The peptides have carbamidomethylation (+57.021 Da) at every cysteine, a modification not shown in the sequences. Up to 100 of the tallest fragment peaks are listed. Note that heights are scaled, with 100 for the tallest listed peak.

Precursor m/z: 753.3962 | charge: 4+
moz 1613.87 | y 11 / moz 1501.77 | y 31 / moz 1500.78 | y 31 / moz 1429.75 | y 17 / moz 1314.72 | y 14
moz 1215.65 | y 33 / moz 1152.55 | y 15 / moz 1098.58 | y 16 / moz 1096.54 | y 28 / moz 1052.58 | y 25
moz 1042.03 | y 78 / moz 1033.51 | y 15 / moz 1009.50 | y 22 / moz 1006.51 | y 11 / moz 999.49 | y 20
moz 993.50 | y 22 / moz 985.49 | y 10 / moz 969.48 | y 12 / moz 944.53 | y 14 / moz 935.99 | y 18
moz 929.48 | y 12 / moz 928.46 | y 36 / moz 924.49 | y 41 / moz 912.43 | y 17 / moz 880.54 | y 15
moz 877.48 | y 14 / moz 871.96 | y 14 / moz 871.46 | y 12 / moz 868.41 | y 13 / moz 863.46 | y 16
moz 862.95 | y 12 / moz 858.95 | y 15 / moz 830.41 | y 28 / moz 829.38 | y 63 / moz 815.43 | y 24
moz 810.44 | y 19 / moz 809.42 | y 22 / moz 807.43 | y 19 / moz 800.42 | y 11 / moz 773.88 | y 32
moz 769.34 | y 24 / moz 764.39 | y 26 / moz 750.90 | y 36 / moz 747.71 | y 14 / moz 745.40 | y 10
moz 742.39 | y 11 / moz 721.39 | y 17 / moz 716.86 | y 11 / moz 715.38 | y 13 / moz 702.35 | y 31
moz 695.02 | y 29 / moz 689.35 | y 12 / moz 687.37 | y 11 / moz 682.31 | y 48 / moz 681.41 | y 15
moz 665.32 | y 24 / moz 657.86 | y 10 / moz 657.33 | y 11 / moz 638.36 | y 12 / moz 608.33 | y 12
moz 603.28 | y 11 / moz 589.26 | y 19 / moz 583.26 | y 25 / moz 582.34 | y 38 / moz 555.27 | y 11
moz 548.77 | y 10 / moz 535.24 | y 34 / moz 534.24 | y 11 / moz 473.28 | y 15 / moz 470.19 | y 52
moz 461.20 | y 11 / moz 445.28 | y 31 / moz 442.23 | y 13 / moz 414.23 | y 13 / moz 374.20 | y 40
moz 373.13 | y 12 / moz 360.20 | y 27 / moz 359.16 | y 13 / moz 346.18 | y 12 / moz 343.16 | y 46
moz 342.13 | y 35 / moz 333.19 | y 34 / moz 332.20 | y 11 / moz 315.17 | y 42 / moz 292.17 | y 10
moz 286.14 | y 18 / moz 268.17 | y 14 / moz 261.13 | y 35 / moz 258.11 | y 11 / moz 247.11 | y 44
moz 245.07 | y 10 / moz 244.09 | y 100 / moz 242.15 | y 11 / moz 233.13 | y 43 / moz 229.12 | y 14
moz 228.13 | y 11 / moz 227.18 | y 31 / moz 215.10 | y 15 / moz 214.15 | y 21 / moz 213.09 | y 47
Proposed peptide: GADVVM(ox)ILLPDEQIADVYKNEVHANIK (confidence 99%)
PTMs: oxidation on M6
Intensity explained: 47%
Bond coverage: 21 of 26
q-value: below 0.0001
Protein match: Ketol-acid reductoisomerase (NADP(+)) (ilvC, Q1LPX7)
Residues: 72-98
Protein's organism: Cupriavidus metallidurans
Observed mass: 3009.556 Da
Ion assignments:
  445.28 y4
  582.34 y5
  681.41 y6
  810.44 y7
  924.49 y8
  1052.58 y9
  1215.65 y10
  608.33 y10++
  1314.72 y11
  657.86 y11++
  1429.75 y12
  715.38 y12++
  1500.78 y13
  750.90 y13++
  1613.87 y14
  807.43 y14++
  871.46 y15++
  935.99 y16++
  993.50 y17++
  1042.03 y18++
  695.02 y18+++
  1098.58 y19++
  244.09 b3
  343.16 b4
  442.23 b5
  589.26 b6
  702.35 b7
  815.43 b8
  742.39 y13-NH3++
  862.95 y15-NH3++
  1033.51 y18-NH3++
  315.17 a4
  414.23 a5
  286.14 internal-ADV
  342.13 internal-PDE
  346.18 internal-VVM(ox)
  360.20 internal-VM(ox)I
  373.13 internal-DEQ
  470.19 internal-PDEQ
  473.28 internal-VM(ox)IL
  863.46 y15-NH3++ iso1
  871.96 y15++ iso1
Probable co-eluting peptide: TPVDENLELGHNLNITGTPAVFFSDGTR, charge 4, m/z 754.38; its peaks: y3 333.19, y5 535.24, y7 829.38, y9 999.49, y10 1096.54

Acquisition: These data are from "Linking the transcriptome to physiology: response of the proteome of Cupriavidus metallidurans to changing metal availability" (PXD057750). The sample material stems from Cupriavidus metallidurans CH34. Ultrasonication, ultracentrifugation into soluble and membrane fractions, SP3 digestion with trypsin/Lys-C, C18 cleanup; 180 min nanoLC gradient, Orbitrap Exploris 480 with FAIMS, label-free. The sample: medium: Tris-buffered mineral salt medium with sodium gluconate. Proteins were subjected to digestion with trypsin. Acquisition details: instrument Orbitrap Exploris 480, fragmentation HCD.